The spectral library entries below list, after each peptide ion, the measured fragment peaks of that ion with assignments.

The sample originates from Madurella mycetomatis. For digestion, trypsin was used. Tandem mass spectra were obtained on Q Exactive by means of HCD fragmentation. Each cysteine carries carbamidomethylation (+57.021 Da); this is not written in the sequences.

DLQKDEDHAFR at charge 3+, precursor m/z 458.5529
141.102 11
147.113 8
156.102 7
158.093 13 y1-NH3
159.092 6
170.093 8
171.077 6
173.129 7
175.119 64 y1
181.061 7
183.112 15
183.149 6
184.097 7
187.144 8
191.118 6
195.113 6
199.071 7
201.124 100 a2
229.119 6 b2
239.095 5
239.150 11
240.134 12
253.094 9 int DH
253.166 12
257.161 10 int QK
265.645 14 y4++
272.171 6
274.187 8
297.155 5
305.161 6 y2-NH3
319.709 13
322.188 26 y2
324.129 6 int DHA
341.700 7
355.162 12
358.185 6
376.514 6
376.842 6
378.675 10 y6-H2O++
382.136 7 int EDH
387.274 15
393.225 59 y3
414.733 8
445.194 6 y7++
449.751 7
497.164 5 int DEDH
498.306 11
506.777 6
509.243 9 y8++
515.331 21
530.283 59 y4
564.268 9 y9-H2O++
564.759 10 y9-NH3++
578.802 7
621.386 11
627.277 9
628.346 15
638.410 8
641.397 6
642.393 10
645.307 19 y5
757.377 9
774.351 18 y6
889.379 38 y7
Confidence: 99%

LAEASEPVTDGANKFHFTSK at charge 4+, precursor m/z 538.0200
147.112 37 y1
155.081 22
157.133 61 a2
159.076 21
169.134 100
171.076 22
171.113 16
173.092 43
175.119 34
183.076 21
183.113 16
185.129 67 b2
189.086 25
197.129 40
199.071 41
201.087 70
201.124 26
217.082 58
226.118 27
234.144 57 y2
270.107 37
272.124 20 int AEA
274.103 31 int TDG
285.135 55
299.061 52
301.059 25
312.156 16
314.135 16 int SEP
314.171 25 b3
335.192 61 y3
383.191 22
385.207 25 b4
399.148 16
413.205 16 int SEPV
417.036 16
482.261 38 y4
512.238 17
561.291 18
568.797 23 y10++
583.271 28 b6-H2O
601.291 20 b6
619.318 58 y5
626.314 19 y11++
626.813 22 y11++ isotope
634.829 27
655.315 24
671.424 24
676.833 25 y12++
691.871 18
716.396 25
734.343 20
749.381 20
766.386 47 y6
775.392 28
894.474 17 y7
915.480 17
991.490 19 y8-NH3
1008.514 31 y8
1015.499 17
1016.501 18
1019.480 19
1136.580 28 y10
1251.598 17 y11
1353.647 21
Confidence: 99%